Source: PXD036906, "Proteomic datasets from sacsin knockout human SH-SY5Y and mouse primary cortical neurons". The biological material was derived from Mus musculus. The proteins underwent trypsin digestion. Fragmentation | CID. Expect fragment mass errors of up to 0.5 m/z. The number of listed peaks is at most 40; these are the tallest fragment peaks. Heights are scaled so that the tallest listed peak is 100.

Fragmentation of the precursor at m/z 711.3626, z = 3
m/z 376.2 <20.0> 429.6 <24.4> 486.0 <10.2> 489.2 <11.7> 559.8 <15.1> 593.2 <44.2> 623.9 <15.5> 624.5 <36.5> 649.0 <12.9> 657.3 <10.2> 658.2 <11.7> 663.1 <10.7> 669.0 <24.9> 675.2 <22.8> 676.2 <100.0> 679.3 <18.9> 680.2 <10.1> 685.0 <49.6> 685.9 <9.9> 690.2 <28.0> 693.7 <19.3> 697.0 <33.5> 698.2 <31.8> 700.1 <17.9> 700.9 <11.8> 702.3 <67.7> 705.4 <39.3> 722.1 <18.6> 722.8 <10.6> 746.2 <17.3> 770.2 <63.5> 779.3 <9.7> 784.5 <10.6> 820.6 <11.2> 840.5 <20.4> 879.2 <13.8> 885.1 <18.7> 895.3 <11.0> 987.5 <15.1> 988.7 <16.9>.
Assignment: (tmt)-ERVEDLFEYEGC(cam)K(tmt)
Certainty: 0.99
Elemental formula: C88[13C]8H148N20[15N]2O30S; Explained intensity: 34%; Cleavages seen: 7 of 12; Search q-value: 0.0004; Neutral mass: 2131.066 Da; Order not shown by the fragments: E1-D5, G11-C12
Annotated peaks: 376.2 y1, 429.6 b5^2, 486.0 b6^2, 559.8 b7^2, 593.2 y3, 624.5 b8^2, 697.0 b9-H2O^2, 705.4 p-H2O^3, 722.1 y4, 770.2 b10^2, 885.1 y5